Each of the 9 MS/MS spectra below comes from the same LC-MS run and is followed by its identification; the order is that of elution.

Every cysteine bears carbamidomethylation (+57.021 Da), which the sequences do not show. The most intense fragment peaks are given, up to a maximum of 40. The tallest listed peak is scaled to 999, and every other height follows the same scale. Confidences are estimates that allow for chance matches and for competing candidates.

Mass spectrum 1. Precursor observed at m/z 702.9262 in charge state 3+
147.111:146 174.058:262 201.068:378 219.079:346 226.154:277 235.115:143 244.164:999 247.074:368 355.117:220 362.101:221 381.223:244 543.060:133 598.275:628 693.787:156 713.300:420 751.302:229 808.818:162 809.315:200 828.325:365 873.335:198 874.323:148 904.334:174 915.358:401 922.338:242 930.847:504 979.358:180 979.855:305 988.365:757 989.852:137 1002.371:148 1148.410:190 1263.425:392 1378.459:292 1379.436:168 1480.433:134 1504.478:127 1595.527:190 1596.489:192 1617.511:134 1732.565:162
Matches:
  MDDEDDRNNSSDDGCHPK | 99%
Fragment matches: 147.111: y1, 219.079: a2, 226.154: y2-H2O, 235.115: internal HP, 244.164: y2, 247.074: b2, 355.117: internal GCH, 362.101: b3, 381.223: y3, 598.275: y5, 693.787: y12²⁺, 713.300: y6, 751.302: y13²⁺, 808.818: y14²⁺, 809.315: y14²⁺ isotope, 828.325: y7, 873.335: y15²⁺, 915.358: y8, 922.338: y16-NH3²⁺, 930.847: y16²⁺, 979.358: y17-H2O²⁺, 979.855: y17-NH3²⁺, 988.365: y17²⁺

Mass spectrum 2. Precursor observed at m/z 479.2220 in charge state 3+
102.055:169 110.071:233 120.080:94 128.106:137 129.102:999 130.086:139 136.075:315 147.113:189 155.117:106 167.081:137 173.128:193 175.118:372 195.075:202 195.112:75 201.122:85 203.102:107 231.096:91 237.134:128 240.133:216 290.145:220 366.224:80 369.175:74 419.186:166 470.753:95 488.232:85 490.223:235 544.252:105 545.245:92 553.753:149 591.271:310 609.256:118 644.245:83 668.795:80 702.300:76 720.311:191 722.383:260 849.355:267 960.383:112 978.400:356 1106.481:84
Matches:
  VTEKEEETAEDR | 99%
Fragment matches: 102.055: E immonium, 173.128: a2, 175.118: y1, 201.122: b2, 203.102: internal TE-CO, 231.096: internal TE, 290.145: y2, 419.186: y3, 488.232: internal TEKE, 490.223: y4, 553.753: y9²⁺, 591.271: y5, 668.795: y11²⁺, 702.300: y6-H2O, 720.311: y6, 849.355: y7, 960.383: y8-H2O, 978.400: y8, 1106.481: y9

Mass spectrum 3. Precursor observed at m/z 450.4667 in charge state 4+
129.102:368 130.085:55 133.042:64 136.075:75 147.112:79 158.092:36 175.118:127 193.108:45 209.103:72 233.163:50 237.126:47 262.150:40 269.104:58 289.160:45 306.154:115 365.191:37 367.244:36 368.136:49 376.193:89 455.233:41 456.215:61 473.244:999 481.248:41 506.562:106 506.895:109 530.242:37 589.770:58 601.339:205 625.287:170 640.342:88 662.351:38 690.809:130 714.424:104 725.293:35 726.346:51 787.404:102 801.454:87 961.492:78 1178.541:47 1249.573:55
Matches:
  IPAHMAGCCSLKPSGGR | 99%
Fragment matches: 133.042: C(cam) immonium, 158.092: y1-NH3, 175.118: y1, 209.103: internal AH, 237.126: y5²⁺, 269.104: internal HM, 289.160: y3, 306.154: internal PAH, 376.193: y4, 455.233: y5-H2O, 456.215: y5-NH3, 473.244: y5, 481.248: y9²⁺, 506.562: y14³⁺, 506.895: y14³⁺ isotope, 530.242: y15³⁺, 589.770: y11²⁺, 601.339: y6, 625.287: y12²⁺, 690.809: y13²⁺, 714.424: y7, 801.454: y8, 961.492: y9, 1178.541: y11, 1249.573: y12

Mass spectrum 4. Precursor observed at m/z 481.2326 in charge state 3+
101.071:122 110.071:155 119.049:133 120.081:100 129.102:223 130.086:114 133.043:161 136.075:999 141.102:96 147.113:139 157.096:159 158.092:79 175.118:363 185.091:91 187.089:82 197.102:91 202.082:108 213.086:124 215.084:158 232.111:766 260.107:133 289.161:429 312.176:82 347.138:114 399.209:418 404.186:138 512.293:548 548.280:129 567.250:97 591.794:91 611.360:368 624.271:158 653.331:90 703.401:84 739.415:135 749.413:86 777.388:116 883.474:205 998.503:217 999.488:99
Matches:
  CVSPDGSQVISHR | 99%
Fragment matches: 101.071: Q immonium, 110.071: H immonium, 133.043: a1, 157.096: internal SP-CO, 158.092: y1-NH3, 175.118: y1, 185.091: internal SP, 213.086: internal PD, 232.111: a2, 260.107: b2, 312.176: y2, 347.138: b3, 399.209: y3, 512.293: y4, 548.280: y10²⁺, 591.794: y11²⁺, 611.360: y5, 739.415: y6, 883.474: y8, 998.503: y9

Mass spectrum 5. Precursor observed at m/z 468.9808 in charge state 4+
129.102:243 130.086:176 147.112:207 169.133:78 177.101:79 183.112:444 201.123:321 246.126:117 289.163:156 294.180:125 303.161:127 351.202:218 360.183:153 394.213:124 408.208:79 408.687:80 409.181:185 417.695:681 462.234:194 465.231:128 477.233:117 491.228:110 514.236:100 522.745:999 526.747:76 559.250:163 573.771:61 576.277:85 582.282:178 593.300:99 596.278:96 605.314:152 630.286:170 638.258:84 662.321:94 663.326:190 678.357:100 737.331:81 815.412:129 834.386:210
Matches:
  EVPVRDHNDFANQGFK | 90%
Fragment matches: 129.102: y1-H2O, 130.086: y1-NH3, 147.112: y1, 201.123: a2, 294.180: y2, 351.202: y3, 408.208: b7-H2O²⁺, 462.234: y4-NH3, 465.231: b8-H2O²⁺, 522.745: b9-H2O²⁺, 593.300: y5, 596.278: b10-H2O²⁺, 605.314: internal PVRDH, 678.357: b6-H2O, 815.412: b7-H2O

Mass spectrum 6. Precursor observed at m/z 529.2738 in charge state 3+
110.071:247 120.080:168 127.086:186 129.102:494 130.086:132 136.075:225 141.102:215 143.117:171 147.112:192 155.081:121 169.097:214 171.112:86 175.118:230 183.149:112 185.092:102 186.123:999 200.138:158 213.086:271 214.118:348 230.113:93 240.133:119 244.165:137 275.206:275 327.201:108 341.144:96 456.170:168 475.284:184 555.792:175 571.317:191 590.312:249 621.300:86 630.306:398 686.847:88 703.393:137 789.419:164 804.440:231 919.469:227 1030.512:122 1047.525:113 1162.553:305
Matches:
  NVLPDQDTLDAEKK | 99%
Fragment matches: 129.102: y1-H2O, 130.086: y1-NH3, 147.112: y1, 185.092: internal PD-CO, 186.123: a2, 213.086: internal PD, 214.118: b2, 275.206: y2, 327.201: b3, 341.144: internal PDQ, 456.170: internal PDQD, 475.284: y4, 590.312: y5, 621.300: y11-H2O²⁺, 630.306: y11²⁺, 686.847: y12²⁺, 703.393: y6, 804.440: y7, 919.469: y8, 1047.525: y9, 1162.553: y10

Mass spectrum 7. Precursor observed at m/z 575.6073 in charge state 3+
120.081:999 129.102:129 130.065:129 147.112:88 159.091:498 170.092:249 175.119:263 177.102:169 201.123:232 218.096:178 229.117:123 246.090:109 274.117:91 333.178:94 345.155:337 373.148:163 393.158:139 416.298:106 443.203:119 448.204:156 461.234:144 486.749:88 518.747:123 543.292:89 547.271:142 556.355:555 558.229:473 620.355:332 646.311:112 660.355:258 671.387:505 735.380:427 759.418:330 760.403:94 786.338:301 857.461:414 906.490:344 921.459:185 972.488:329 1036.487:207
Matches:
  QGGFADLDWDGM(ox)LKR | 90%
Fragment matches: 120.081: F immonium, 159.091: W immonium, 175.119: y1, 201.123: internal DL-CO, 229.117: internal DL, 373.148: b4-NH3, 416.298: y3, 443.203: b5-H2O, 461.234: y7²⁺, 486.749: y8-CH4SO²⁺, 518.747: y8²⁺, 556.355: y5-CH4SO, 558.229: b6-H2O, 620.355: y5, 671.387: y6-CH4SO, 735.380: y6, 786.338: b8-H2O, 857.461: y7-CH4SO, 921.459: y7, 972.488: y8-CH4SO, 1036.487: y8

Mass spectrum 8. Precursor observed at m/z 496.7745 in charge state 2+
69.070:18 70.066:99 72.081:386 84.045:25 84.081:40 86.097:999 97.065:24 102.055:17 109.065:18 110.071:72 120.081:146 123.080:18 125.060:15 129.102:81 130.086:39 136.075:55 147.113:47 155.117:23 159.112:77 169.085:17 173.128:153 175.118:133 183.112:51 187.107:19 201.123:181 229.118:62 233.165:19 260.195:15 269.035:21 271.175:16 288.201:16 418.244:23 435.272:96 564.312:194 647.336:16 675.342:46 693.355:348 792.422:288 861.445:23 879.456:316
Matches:
  LSVEEFLR | 99%
Fragment matches: 72.081: V immonium, 84.045: E-H2O immonium, 86.097: L/I immonium, 102.055: E immonium, 120.081: F immonium, 159.112: internal SV-CO, 173.128: a2, 175.118: y1, 183.112: b2-H2O, 187.107: internal SV, 201.123: b2, 229.118: internal VE, 271.175: y2-NH3, 288.201: y2, 418.244: y3-NH3, 435.272: y3, 564.312: y4, 675.342: y5-H2O, 693.355: y5, 792.422: y6, 861.445: y7-H2O, 879.456: y7

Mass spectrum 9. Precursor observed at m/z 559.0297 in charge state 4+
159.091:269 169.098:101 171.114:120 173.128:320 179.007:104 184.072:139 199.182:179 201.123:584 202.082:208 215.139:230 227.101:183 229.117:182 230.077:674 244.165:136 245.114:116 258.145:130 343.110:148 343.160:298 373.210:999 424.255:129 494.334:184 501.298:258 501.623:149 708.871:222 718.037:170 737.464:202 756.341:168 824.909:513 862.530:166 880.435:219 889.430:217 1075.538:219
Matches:
  NDLIETMNNLKEWMKPEK | 90%
Fragment matches: 159.091: W immonium, 201.123: internal DL-CO, 202.082: a2, 227.101: internal PE, 229.117: internal DL, 230.077: b2, 258.145: y2-H2O, 343.160: b3, 373.210: y3, 501.298: y4, 708.871: y11²⁺, 824.909: y13²⁺, 880.435: y14-H2O²⁺, 889.430: y14²⁺

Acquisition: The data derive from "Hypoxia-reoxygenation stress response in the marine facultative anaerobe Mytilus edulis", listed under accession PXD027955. The sample was prepared from Mytilus edulis. Recorded for this sample: material: digestive gland mitochondria; extract: phosphoprotein enrichment; treatment: normoxic control. The sample was digested using trypsin. The mass spectrometer was Q Exactive.